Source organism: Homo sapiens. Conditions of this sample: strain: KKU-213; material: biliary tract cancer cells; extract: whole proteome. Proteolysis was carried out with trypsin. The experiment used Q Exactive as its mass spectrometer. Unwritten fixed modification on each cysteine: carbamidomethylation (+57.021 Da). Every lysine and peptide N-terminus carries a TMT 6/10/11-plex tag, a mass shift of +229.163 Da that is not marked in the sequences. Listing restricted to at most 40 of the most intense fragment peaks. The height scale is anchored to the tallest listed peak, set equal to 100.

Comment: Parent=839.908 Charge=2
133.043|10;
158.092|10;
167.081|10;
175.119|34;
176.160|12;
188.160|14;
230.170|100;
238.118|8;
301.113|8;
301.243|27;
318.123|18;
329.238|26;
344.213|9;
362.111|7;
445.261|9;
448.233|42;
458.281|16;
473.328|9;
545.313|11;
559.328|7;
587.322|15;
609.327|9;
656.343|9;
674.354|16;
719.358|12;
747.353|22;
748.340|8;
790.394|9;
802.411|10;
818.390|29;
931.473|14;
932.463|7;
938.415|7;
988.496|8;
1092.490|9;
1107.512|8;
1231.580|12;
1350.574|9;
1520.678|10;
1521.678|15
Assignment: VEECALGQDLCR, almost certain
Modified residues: only the fixed ones
Calculated monoisotopic mass: 1677.8017 Da
Intensity explained: 72%
Bonds covered: 9 of 11
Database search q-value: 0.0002
Protein match: Urokinase plasminogen activator surface receptor (PLAUR, Q03405)
Position in protein: 36-47
Protein's organism: Homo sapiens
Order not fixed by the main ion series: Q8-D9, L10-C11
Marked peaks: 133.043 -> imm C(cam), 158.092 -> y1-NH3, 175.119 -> y1, 230.170 -> tag ion, 301.113 -> int GQD, 301.243 -> a1, 318.123 -> y2-NH3, 329.238 -> b1, 448.233 -> y3, 458.281 -> b2, 559.328 -> a3, 587.322 -> b3, 719.358 -> a4, 747.353 -> b4, 748.340 -> y6, 790.394 -> a5, 818.390 -> b5, 931.473 -> b6, 932.463 -> y8, 988.496 -> b7, 1092.490 -> y9, 1231.580 -> b9, 1350.574 -> y11